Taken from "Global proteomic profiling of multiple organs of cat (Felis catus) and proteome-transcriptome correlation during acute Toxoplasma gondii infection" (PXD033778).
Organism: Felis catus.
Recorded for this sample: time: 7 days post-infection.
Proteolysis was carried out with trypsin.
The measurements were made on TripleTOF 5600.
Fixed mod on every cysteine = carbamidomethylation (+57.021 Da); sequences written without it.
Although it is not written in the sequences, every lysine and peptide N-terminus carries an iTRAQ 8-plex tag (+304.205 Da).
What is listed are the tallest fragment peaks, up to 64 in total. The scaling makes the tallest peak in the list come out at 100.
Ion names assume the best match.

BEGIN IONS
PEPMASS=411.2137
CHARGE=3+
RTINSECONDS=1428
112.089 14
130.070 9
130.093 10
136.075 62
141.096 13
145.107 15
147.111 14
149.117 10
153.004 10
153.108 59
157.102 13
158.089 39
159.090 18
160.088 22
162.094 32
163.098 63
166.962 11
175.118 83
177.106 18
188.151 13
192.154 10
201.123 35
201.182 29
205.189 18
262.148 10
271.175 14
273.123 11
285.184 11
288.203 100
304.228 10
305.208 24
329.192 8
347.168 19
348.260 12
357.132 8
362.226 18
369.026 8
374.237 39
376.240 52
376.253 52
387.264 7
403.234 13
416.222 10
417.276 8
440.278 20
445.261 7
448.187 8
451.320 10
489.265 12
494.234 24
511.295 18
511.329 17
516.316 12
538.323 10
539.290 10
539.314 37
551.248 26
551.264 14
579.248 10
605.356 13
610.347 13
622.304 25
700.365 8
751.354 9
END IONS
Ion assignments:
y1 175.118
y3 347.168
y4 494.234
y5 551.264
y6 622.304
b1 376.253
b2 539.314
b3 610.347
y1-NH3 158.089
y2-NH3 273.123
a1 348.260
imm R-NH3 112.089
imm Y 136.075
Possible peptides:
  AYAAGFGDR, confident, 99%
Molecular formula: C48[13C]7H82N15[15N]O16
Matched intensity: 30%
Backbone bonds with an ion: 7 of 8
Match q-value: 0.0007